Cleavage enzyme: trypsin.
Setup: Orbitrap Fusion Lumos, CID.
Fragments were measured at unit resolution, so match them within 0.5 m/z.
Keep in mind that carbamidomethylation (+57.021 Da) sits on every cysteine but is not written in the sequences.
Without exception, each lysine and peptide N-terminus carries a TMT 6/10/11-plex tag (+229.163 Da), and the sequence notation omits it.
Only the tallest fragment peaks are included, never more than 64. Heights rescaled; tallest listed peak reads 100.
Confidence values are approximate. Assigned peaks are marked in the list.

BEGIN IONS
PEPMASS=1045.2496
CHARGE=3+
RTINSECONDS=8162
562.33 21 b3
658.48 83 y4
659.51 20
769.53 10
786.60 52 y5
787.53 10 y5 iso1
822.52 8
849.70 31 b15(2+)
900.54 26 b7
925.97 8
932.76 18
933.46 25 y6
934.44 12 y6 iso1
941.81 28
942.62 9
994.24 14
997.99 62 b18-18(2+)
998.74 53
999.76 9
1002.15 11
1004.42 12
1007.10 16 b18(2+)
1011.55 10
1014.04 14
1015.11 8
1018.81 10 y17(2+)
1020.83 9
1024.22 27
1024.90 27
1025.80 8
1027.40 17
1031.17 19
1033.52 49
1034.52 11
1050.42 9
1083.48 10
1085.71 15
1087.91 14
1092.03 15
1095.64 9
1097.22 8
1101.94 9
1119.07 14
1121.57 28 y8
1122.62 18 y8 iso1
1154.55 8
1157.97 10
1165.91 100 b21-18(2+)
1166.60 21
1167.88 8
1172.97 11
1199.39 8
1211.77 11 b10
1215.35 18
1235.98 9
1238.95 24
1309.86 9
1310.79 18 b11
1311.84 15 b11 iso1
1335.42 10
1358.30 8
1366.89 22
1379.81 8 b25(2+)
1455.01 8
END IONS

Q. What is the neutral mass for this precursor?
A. From (m/z − 1.00728) × 3 we get 3132.727 Da.

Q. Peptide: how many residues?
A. Residues: 26.

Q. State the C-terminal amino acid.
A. Lysine (K)

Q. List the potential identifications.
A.
1) NAFPLGAPTLVTSQATTLSTFQPANK: 99%